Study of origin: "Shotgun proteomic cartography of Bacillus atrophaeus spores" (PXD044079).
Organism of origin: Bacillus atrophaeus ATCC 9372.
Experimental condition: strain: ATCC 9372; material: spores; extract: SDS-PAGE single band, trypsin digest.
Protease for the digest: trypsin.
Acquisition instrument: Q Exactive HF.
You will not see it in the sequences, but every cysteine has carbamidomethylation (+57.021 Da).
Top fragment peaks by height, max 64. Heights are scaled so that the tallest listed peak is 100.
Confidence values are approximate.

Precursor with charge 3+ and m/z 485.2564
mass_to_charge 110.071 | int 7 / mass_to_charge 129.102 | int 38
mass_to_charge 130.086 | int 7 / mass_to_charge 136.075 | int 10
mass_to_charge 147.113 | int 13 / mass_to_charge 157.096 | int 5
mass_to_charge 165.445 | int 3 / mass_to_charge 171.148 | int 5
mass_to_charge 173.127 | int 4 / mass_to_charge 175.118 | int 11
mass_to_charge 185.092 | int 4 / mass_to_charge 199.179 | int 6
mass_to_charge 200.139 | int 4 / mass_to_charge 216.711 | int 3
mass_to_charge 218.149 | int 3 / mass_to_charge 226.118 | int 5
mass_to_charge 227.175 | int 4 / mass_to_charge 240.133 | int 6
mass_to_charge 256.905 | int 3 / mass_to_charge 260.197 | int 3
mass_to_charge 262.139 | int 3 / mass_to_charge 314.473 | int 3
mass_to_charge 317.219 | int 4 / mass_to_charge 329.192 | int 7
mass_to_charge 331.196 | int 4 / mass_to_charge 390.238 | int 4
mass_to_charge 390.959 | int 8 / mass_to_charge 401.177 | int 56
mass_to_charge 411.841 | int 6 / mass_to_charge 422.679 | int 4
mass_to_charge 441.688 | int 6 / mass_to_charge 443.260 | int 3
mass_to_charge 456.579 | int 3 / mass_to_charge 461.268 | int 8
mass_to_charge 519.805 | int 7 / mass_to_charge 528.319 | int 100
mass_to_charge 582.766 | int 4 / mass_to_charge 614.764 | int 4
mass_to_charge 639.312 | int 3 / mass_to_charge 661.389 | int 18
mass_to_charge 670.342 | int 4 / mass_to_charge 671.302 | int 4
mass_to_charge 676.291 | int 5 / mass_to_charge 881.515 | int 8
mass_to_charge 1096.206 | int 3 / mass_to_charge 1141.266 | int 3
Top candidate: EKGSEYVSIAKDK
ID confidence: 90%
Modified residues: none
Elemental formula: C63H104N16O23
Explained intensity: 28%
From protein: YtxH domain-containing protein (BATR1942_12695, A0ABM5M045)
Species: Bacillus atrophaeus
Neutral mass: 1452.747 Da
Order taken from the database: E1-V7, S8-I9
Peak identities:
129.10	y1-H2O
130.09	y1-NH3
136.08	Y immonium
147.11	y1
240.13	b2-H2O
262.14	y2
331.20	y6++
390.24	y3
443.26	y4-H2O
461.27	y4
661.39	y6
676.29	b6-H2O